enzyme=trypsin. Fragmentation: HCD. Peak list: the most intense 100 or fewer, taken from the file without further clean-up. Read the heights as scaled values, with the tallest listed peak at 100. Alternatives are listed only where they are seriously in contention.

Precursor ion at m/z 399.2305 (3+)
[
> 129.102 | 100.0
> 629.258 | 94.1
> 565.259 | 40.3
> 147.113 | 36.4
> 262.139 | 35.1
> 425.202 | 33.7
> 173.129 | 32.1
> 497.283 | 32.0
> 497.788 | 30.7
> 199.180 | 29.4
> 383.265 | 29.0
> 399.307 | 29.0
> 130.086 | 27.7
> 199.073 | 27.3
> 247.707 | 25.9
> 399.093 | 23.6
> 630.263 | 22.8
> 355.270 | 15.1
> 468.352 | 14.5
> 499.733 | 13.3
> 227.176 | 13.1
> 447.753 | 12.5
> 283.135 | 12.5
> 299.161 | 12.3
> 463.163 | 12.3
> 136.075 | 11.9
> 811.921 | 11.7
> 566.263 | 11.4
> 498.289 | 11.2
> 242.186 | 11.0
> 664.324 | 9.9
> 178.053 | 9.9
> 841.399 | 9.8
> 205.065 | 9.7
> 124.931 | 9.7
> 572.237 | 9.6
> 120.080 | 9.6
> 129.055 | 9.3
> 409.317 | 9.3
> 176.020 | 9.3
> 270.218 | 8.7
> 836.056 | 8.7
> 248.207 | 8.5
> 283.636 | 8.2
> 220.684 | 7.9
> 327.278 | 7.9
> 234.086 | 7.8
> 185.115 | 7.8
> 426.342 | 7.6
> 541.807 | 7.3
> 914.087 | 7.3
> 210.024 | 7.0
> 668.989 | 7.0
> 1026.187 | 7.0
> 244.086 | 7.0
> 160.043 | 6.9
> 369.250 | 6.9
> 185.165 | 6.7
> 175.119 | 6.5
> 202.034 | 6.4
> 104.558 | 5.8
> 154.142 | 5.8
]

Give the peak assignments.
y1-H2O = 129.102 | y1-NH3 = 130.086 | Imm-Y = 136.075 | y1 = 147.113 | b2 = 242.186 | y2 = 262.139 | a3 = 327.278 | b3 = 355.270 | internal ILVG = 383.265 | y3 = 425.202 | b4 = 468.352 | y5-CH4SO = 565.259 | y5-CH4SO M+1 = 566.263 | y4 = 572.237 | y5 = 629.258 | y5 M+1 = 630.263 | y6-CH4SO = 664.324

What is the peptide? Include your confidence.
LKILVGM[Oxidation]YDK
Probability correct: 99%